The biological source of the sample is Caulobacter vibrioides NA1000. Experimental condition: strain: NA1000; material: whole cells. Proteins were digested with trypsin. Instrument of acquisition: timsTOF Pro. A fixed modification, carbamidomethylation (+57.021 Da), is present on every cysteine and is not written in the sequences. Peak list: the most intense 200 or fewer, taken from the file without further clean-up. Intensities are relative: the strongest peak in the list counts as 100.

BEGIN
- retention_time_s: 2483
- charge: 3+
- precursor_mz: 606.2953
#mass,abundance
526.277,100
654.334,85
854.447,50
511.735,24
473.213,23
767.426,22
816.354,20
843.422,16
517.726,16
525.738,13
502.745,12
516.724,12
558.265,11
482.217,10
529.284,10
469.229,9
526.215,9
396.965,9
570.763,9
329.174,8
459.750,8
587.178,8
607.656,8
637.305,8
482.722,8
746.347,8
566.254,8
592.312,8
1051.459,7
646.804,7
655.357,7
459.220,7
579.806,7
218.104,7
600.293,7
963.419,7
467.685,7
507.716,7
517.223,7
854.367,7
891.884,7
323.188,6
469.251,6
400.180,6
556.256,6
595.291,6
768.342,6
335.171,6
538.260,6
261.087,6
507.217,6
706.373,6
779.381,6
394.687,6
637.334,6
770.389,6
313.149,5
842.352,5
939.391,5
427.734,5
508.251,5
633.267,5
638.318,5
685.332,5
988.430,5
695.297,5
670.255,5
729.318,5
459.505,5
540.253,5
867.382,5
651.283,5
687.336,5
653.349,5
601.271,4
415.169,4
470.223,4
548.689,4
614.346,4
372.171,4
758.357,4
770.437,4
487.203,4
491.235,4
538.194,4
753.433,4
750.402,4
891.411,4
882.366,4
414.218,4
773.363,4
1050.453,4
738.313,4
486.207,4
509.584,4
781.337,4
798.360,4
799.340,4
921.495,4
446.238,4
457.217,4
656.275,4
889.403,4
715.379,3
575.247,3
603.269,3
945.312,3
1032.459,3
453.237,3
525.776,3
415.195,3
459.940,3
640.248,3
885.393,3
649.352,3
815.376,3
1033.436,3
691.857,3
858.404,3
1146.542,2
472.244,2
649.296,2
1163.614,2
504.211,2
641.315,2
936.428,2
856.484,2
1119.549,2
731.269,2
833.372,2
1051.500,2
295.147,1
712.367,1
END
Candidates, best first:
1) MEKDPAGSFSLQGFFR: high
Elemental formula: C82H121N21O24S
Calculated monoisotopic mass: 1815.8614 Da
Share of listed intensity explained: 46%
Bonds covered: 11 of 15
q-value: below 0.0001
From protein: Patatin family phospholipase domain protein (CCNA_03602, A0A0H3CCM4)
Interpreted peaks:
- b2, 261.087
- internal PAGS, 313.149
- y7^2, 427.734
- internal LQGF, 446.238
- y3, 469.251
- internal EKDP, 470.223
- b9-H2O^2, 473.213
- b9^2, 482.217
- b9^2 M+1, 482.722
- b4-H2O, 486.207
- b4, 504.211
- b10-H2O^2, 516.724
- b10-H2O^2 M+1, 517.223
- b10^2, 525.738
- y4, 526.277
- precursor-H2O^3, 600.293
- b5, 601.271
- y5-NH3, 637.305
- y5, 654.334
- b7, 729.318
- y6-NH3, 750.402
- y6, 767.426
- y14-NH3^2, 770.389
- b8-H2O, 798.360
- b8-NH3, 799.340
- b8, 816.354
- y15^2, 843.422
- y7, 854.447
- b9, 963.419
- b10-H2O, 1032.459
- b10-NH3, 1033.436
- b10, 1050.453